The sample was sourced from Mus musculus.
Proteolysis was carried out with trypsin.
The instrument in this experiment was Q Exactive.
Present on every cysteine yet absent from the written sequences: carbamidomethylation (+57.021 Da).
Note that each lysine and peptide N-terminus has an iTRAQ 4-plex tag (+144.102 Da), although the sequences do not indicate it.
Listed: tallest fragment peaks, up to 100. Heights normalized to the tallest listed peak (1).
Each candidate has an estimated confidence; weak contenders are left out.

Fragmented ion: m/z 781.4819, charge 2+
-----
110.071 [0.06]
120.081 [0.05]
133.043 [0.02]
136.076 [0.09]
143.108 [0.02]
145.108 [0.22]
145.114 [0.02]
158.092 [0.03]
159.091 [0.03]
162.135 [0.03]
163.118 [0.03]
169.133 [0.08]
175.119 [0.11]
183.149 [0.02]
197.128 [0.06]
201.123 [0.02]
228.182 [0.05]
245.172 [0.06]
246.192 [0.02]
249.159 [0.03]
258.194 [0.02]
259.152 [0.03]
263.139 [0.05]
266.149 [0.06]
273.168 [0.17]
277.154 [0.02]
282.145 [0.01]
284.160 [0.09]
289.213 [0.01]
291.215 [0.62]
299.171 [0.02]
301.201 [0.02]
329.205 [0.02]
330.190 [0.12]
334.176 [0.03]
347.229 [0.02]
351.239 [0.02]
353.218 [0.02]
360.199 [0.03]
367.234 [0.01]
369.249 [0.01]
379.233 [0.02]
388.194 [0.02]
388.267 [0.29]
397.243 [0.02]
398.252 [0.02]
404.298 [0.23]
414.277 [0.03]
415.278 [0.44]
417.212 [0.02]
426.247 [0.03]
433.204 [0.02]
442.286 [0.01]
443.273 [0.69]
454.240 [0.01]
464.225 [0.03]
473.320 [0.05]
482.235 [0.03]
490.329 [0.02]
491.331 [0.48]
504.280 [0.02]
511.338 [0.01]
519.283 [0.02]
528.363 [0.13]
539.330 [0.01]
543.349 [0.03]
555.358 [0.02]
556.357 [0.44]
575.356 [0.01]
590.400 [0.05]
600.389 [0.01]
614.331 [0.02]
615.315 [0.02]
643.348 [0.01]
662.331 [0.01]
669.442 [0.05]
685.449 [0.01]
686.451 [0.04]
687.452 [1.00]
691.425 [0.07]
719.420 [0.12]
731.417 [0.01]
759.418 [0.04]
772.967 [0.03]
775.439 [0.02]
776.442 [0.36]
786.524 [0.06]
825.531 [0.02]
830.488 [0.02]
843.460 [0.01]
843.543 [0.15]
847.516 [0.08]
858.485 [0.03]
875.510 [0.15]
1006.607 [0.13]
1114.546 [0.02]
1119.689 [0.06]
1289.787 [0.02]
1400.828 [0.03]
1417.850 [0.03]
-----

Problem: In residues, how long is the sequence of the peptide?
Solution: 12 residues in total.

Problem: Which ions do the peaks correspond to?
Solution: 291.22 y1+ | 404.30 y2+ | 491.33 y3+ | 590.40 y4+ | 687.45 y5+ | 786.52 y6+ | 843.54 y7+ | 1006.61 y8+ | 1119.69 y9+ | 1289.79 y11+ | 273.17 b1+ | 330.19 b2+ | 443.27 b3+ | 556.36 b4+ | 719.42 b5+ | 776.44 b6+ | 875.51 b7+ | 473.32 y3-H2O+ | 669.44 y5-H2O+ | 825.53 y7-H2O+ | 426.25 b3-NH3+ | 539.33 b4-NH3+ | 759.42 b6-NH3+ | 858.49 b7-NH3+ | 245.17 a1+ | 415.28 a3+ | 528.36 a4+ | 691.43 a5+ | 847.52 a7+ | 772.97 precursor-NH3++ | 169.13 internal VP-CO | 197.13 internal VP | 201.12 internal SL | 249.16 internal LY-CO | 266.15 internal PVS-H2O | 277.15 internal LY | 284.16 internal PVS | 334.18 internal LYG | 353.22 internal GVPV | 397.24 internal PVSL | 417.21 internal YGVP | 136.08 imm(Y) | 145.11 intact tag

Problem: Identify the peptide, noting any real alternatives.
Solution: QGLLYGVPVSLK - near certain

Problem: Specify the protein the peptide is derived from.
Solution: Fatty-acid amide hydrolase 1 (Faah, O08914), residues 131 to 142.

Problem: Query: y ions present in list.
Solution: y1, y2, y3, y4, y5, y6, y7, y8, y9 and y11.

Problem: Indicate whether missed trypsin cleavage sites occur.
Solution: No site was missed.